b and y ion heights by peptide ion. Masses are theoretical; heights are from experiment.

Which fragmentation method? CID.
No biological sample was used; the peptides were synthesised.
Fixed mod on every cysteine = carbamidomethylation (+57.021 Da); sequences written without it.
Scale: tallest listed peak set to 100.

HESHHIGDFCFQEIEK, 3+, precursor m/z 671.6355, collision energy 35
457.20 <100> [b8(2+)]
628.26 <86> [b5]
812.83 <84> [b13(2+)]
610.75 <57> [b10(2+)]
371.17 <56> [b6(2+)]
491.20 <55> [b4]
608.27 <52> [y9(2+)]
933.90 <51> [b15(2+)]
1100.51 <49> [y8]
314.63 <45> [b5(2+)]
1272.56 <42> [y10]
938.42 <42> [y15(2+)]
869.38 <40> [b14(2+)]
646.34 <40> [y5]
793.41 <32> [y6]
748.31 <30> [b12(2+)]
354.14 <30> [b3]
873.90 <27> [y14(2+)]
530.73 <27> [b9(2+)]
399.69 <24> [b7(2+)]
953.44 <22> [y7]
693.32 <22> [y11(2+)]
267.11 <20> [b2]
389.24 <18> [y3]
1215.54 <18> [y9]
761.85 <17> [y12(2+)]
397.21 <17> [y6(2+)]
830.38 <17> [y13(2+)]
741.34 <13> [b6]
518.28 <13> [y4]
276.16 <12> [y2]
798.36 <10> [b7]
913.39 <10> [b8]
477.22 <10> [y7(2+)]
684.28 <8> [b11(2+)]
1385.64 <7> [y11]
1060.46 <6> [b9]
246.10 <5> [b4(2+)]
1522.70 <1> [y12]
195.12 <1> [y3(2+)]

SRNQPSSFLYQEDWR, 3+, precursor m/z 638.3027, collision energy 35
896.39 <100> [y6]
590.79 <79> [b10(2+)]
509.26 <77> [b9(2+)]
733.33 <70> [y5]
605.27 <61> [y4]
776.85 <50> [b13(2+)]
654.82 <47> [b11(2+)]
719.34 <46> [b12(2+)]
448.70 <45> [y6(2+)]
361.20 <32> [y2]
1017.51 <30> [b9]
476.23 <26> [y3]
869.89 <23> [b14(2+)]
904.43 <17> [b8]
486.24 <16> [b4]
1009.47 <15> [y7]
452.72 <15> [b8(2+)]
578.77 <11> [y8(2+)]
505.24 <11> [y7(2+)]
622.29 <10> [y9(2+)]
757.36 <10> [b7]
778.36 <9> [y12(2+)]
367.17 <8> [y5(2+)]
358.18 <7> [b3]
1180.57 <7> [b10]
670.33 <5> [b6]
292.15 <5> [b5(2+)]
1156.54 <3> [y8]
583.29 <3> [b5]
1243.57 <3> [y9]
835.38 <3> [y13(2+)]
379.18 <2> [b7(2+)]
335.67 <2> [b6(2+)]
244.14 <1> [b2]
913.43 <1> [y14(2+)]
665.81 <1> [y10(2+)]
303.14 <1> [y4(2+)]
1427.66 <1> [y11]
1330.61 <1> [y10]
181.10 <1> [y2(2+)]
1552.70 <1> [b13]
238.62 <1> [y3(2+)]
1308.63 <1> [b11]

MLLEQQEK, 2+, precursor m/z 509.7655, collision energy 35
774.40 <100> [y6]
661.32 <35> [y5]
245.13 <30> [b2]
532.27 <11> [y4]
887.48 <11> [y7]
358.22 <11> [b3]
387.70 <9> [y6(2+)]
487.26 <7> [b4]
444.25 <6> [y7(2+)]
872.42 <4> [b7]
404.21 <3> [y3]
615.32 <2> [b5]
743.38 <2> [b6]
276.16 <2> [y2]
147.11 <1> [y1]
331.16 <1> [y5(2+)]
266.64 <1> [y4(2+)]

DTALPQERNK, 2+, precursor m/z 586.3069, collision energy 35
528.79 <100> [y9(2+)]
771.41 <90> [y6]
386.21 <17> [y6(2+)]
513.25 <15> [b9(2+)]
288.12 <15> [b3]
442.75 <11> [y7(2+)]
478.27 <10> [y8(2+)]
755.36 <7> [b7]
401.20 <7> [b4]
417.26 <4> [y3]
884.49 <4> [y7]
546.30 <3> [y4]
674.36 <2> [y5]
955.53 <2> [y8]
1025.50 <2> [b9]
217.08 <1> [b2]
911.46 <1> [b8]
261.16 <1> [y2]
337.68 <1> [y5(2+)]
626.31 <1> [b6]
498.26 <1> [b5]
456.23 <1> [b8(2+)]
1056.58 <1> [y9]

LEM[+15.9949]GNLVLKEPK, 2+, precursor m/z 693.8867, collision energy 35
572.82 <100> [y10(2+)]
1143.61 <65> [b10]
1144.64 <39> [y10]
244.17 <36> [y2]
614.39 <27> [y5]
997.60 <19> [y9]
501.30 <18> [y4]
637.34 <15> [y11(2+)]
713.46 <15> [y6]
373.21 <12> [y3]
826.54 <9> [y7]
1014.57 <9> [b9]
886.47 <8> [b8]
773.39 <7> [b7]
674.32 <7> [b6]
940.58 <6> [y8]
561.23 <6> [b5]
390.17 <4> [b3]
243.13 <3> [b2]
447.19 <3> [b4]
499.31 <2> [y9(2+)]
1240.66 <2> [b11]
620.83 <2> [b11(2+)]
507.79 <1> [b9(2+)]

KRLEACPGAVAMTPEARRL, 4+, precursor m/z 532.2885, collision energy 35
684.87 <100> [y13(2+)]
456.92 <91> [y13(3+)]
572.32 <25> [y10(2+)]
607.84 <21> [y11(2+)]
636.35 <17> [y12(2+)]
379.70 <16> [b6(2+)]
487.27 <15> [y8(2+)]
492.26 <14> [b9(2+)]
510.26 <8> [y14(3+)]
758.40 <7> [b6]
371.22 <7> [y6(2+)]
428.23 <5> [b7(2+)]
541.79 <4> [b10(2+)]
577.31 <4> [b11(2+)]
741.44 <4> [y6]
515.34 <4> [y4]
598.37 <4> [b5]
258.17 <4> [y4(2+)]
806.40 <4> [b15(2+)]
666.68 <3> [y18(3+)]
421.75 <2> [y7(2+)]
325.18 <2> [y8(3+)]
642.83 <2> [b12(2+)]
381.88 <2> [y10(3+)]
299.69 <2> [b5(2+)]
644.38 <2> [y5]
983.51 <2> [b9]
398.29 <1> [b3]
462.57 <1> [b13(3+)]
285.20 <1> [b2]
614.65 <1> [y17(3+)]
385.21 <1> [b11(3+)]
527.33 <1> [b4]
764.89 <1> [y14(2+)]
693.36 <1> [b13(2+)]
444.30 <1> [y3]
361.53 <1> [b10(3+)]
800.41 <1> [y15(2+)]
405.56 <1> [y11(3+)]
285.82 <1> [b7(3+)]
613.65 <1> [b17(3+)]
288.20 <1> [y2]
328.51 <1> [b9(3+)]
424.57 <1> [y12(3+)]
855.45 <1> [b7]
912.47 <1> [b8]
264.17 <1> [b4(2+)]
172.45 <1> [y4(3+)]
322.70 <1> [y5(2+)]
537.94 <1> [b15(3+)]
842.48 <1> [y7]
200.13 <1> [b5(3+)]
304.83 <1> [b8(3+)]
533.94 <1> [y15(3+)]
253.47 <1> [b6(3+)]
919.97 <1> [b17(2+)]
281.50 <1> [y7(3+)]
176.45 <1> [b4(3+)]
1044.56 <1> [y9]
973.52 <1> [y8]
999.52 <1> [y18(2+)]
148.77 <1> [y3(3+)]

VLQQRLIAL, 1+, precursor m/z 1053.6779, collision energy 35
922.58 <100> [b8]
625.38 <70> [b5]
851.55 <39> [b7]
738.46 <31> [b6]
585.41 <13> [y5]
713.47 <12> [y6]
469.28 <11> [b4]
841.53 <8> [y7]
341.22 <6> [b3]
954.61 <4> [y8]
429.31 <1> [y4]

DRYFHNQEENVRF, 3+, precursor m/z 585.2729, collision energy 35
719.33 <100> [b5]
793.38 <99> [y6]
664.34 <82> [y5]
360.17 <65> [b5(2+)]
545.74 <56> [b8(2+)]
535.30 <52> [y4]
921.44 <38> [y7]
610.26 <28> [b9(2+)]
667.28 <22> [b10(2+)]
518.25 <21> [y8(2+)]
1035.49 <21> [y8]
322.19 <18> [y2]
833.37 <17> [b6]
421.26 <15> [y3]
741.84 <15> [y11(2+)]
716.82 <13> [b11(2+)]
435.20 <12> [b3]
660.31 <7> [y10(2+)]
272.14 <6> [b2]
461.22 <3> [y7(2+)]
586.78 <2> [y9(2+)]
961.43 <1> [b7]
166.09 <1> [y1]
268.15 <1> [y4(2+)]
582.27 <1> [b4]
1090.47 <1> [b8]
1172.54 <1> [y9]
211.13 <1> [y3(2+)]
1219.51 <1> [b9]
1333.56 <1> [b10]
1482.68 <1> [y11]
218.10 <1> [b3(2+)]

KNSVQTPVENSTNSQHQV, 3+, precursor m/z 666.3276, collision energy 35
712.34 <100> [y6]
592.80 <86> [b11(2+)]
658.35 <69> [b6]
807.89 <62> [b15(2+)]
621.79 <58> [y11(2+)]
720.84 <57> [y13(2+)]
643.32 <55> [b12(2+)]
598.29 <54> [y5]
813.38 <54> [y7]
383.20 <45> [y3]
854.47 <44> [b8]
557.30 <38> [b5]
983.52 <37> [b9]
700.34 <36> [b13(2+)]
743.86 <36> [b14(2+)]
507.73 <35> [y9(2+)]
492.26 <30> [b9(2+)]
549.28 <30> [b10(2+)]
572.25 <29> [y10(2+)]
1014.46 <26> [y9]
876.42 <24> [b16(2+)]
900.42 <23> [y8]
511.26 <23> [y4]
1097.56 <21> [b10]
784.87 <19> [y14(2+)]
450.71 <18> [y8(2+)]
427.74 <10> [b8(2+)]
1143.50 <10> [y10]
429.25 <9> [b4]
1184.59 <8> [b11]
407.20 <8> [y7(2+)]
246.14 <7> [y2]
834.40 <5> [y15(2+)]
330.18 <5> [b3]
378.21 <3> [b7(2+)]
356.67 <3> [y6(2+)]
329.68 <3> [b6(2+)]
1339.62 <3> [y12]
877.92 <3> [y16(2+)]
243.15 <2> [b2]
1242.57 <1> [y11]
299.65 <1> [y5(2+)]
670.32 <1> [y12(2+)]
755.40 <1> [b7]
1285.64 <1> [b12]
256.13 <1> [y4(2+)]
1486.71 <1> [b14]

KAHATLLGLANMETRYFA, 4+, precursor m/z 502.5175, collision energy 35
545.82 <100> [b11(2+)]
459.21 <94> [y7(2+)]
640.00 <80> [b17(3+)]
885.97 <78> [b16(2+)]
804.44 <72> [b15(2+)]
657.34 <63> [y5]
484.59 <42> [b14(3+)]
488.80 <39> [b10(2+)]
611.34 <35> [b12(2+)]
786.38 <34> [y6]
368.23 <28> [b7(2+)]
453.28 <22> [b9(2+)]
408.24 <20> [b4]
675.86 <15> [b13(2+)]
237.12 <13> [y2]
556.29 <11> [y4]
400.19 <10> [y3]
364.22 <8> [b11(3+)]
311.69 <8> [b6(2+)]
516.23 <7> [y8(2+)]
326.20 <7> [b10(3+)]
393.69 <7> [y6(2+)]
396.74 <6> [b8(2+)]
636.81 <5> [y11(2+)]
329.17 <5> [y5(2+)]
603.31 <4> [y16(3+)]
622.37 <4> [b6]
917.42 <4> [y7]
792.47 <2> [b8]
735.45 <2> [b7]
551.75 <2> [y9(2+)]
693.35 <2> [y12(2+)]
302.52 <2> [b9(3+)]
509.28 <1> [b5]
726.39 <1> [b14(2+)]
337.20 <1> [b3]
800.41 <1> [y14(2+)]
255.15 <1> [b5(2+)]
905.56 <1> [b9]
200.14 <1> [b2]
976.59 <1> [b10]
169.10 <1> [b3(2+)]
170.43 <1> [b5(3+)]
1031.46 <1> [y8]
904.46 <1> [y16(2+)]
835.93 <1> [y15(2+)]
204.62 <1> [b4(2+)]
1090.64 <1> [b11]
959.50 <1> [b17(2+)]
208.13 <1> [b6(3+)]

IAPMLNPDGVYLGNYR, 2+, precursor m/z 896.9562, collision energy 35
804.90 <100> [y14(2+)]
1153.56 <41> [y10]
1267.61 <16> [y11]
640.35 <11> [b6]
785.39 <10> [y6]
1008.52 <5> [b10]
509.25 <5> [y4]
1380.69 <5> [y12]
526.31 <4> [b5]
941.48 <4> [y8]
1284.67 <4> [b12]
622.33 <3> [y5]
840.41 <3> [y15(2+)]
1171.58 <2> [b11]
413.22 <2> [b4]
852.43 <2> [b8]
884.46 <2> [y7]
1056.51 <1> [y9]
1608.78 <1> [y14]
338.18 <1> [y2]
1341.69 <1> [b13]
452.23 <1> [y3]
1618.79 <1> [b15]
1511.73 <1> [y13]
690.85 <1> [y12(2+)]
737.40 <1> [b7]
1455.73 <1> [b14]
756.37 <1> [y13(2+)]
909.45 <1> [b9]
282.18 <1> [b3]
471.25 <1> [y8(2+)]

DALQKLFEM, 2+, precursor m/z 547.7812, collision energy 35
945.50 <100> [b8]
816.46 <92> [b7]
454.75 <64> [y7(2+)]
795.41 <52> [y6]
667.35 <46> [y5]
669.39 <44> [b6]
473.26 <31> [b8(2+)]
428.21 <26> [b4]
426.17 <23> [y3]
279.10 <20> [y2]
300.16 <15> [b3]
908.49 <13> [y7]
556.31 <9> [b5]
187.07 <5> [b2]
408.73 <5> [b7(2+)]
539.25 <5> [y4]
490.27 <4> [y8(2+)]
398.21 <3> [y6(2+)]
979.53 <1> [y8]
334.18 <1> [y5(2+)]
335.20 <1> [b6(2+)]
150.06 <1> [y1]

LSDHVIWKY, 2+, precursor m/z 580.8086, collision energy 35
552.28 <100> [b5]
490.27 <91> [b8(2+)]
496.26 <68> [y3]
480.75 <59> [y7(2+)]
524.27 <58> [y8(2+)]
310.18 <57> [y2]
423.24 <23> [y6(2+)]
453.21 <22> [b4]
182.08 <19> [y1]
316.15 <17> [b3]
426.22 <8> [b7(2+)]
201.12 <4> [b2]
333.18 <3> [b6(2+)]
227.11 <1> [b4(2+)]
305.17 <1> [y4(2+)]

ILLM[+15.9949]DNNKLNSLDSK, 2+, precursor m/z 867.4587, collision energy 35
754.37 <100> [y13(2+)]
1500.77 <94> [b13]
776.41 <55> [y7]
663.33 <52> [y6]
1132.60 <50> [y10]
697.83 <34> [y12(2+)]
1247.62 <34> [y11]
810.92 <33> [y14(2+)]
549.29 <31> [y5]
1071.59 <29> [b9]
1185.63 <25> [b10]
349.17 <20> [y3]
1018.55 <17> [y9]
830.41 <16> [b7]
904.51 <15> [y8]
602.32 <15> [b5]
1385.75 <14> [b12]
958.50 <13> [b8]
1394.66 <12> [y12]
462.26 <10> [y4]
750.89 <10> [b13(2+)]
794.41 <9> [b14(2+)]
566.80 <8> [y10(2+)]
1507.74 <7> [y13]
693.38 <7> [b12(2+)]
1272.66 <7> [b11]
716.36 <7> [b6]
340.26 <6> [b3]
487.29 <6> [b4]
624.31 <5> [y11(2+)]
636.83 <4> [b11(2+)]
1587.80 <4> [b14]
536.30 <1> [b9(2+)]
479.75 <1> [b8(2+)]
593.32 <1> [b10(2+)]
388.71 <1> [y7(2+)]
1620.83 <1> [y14]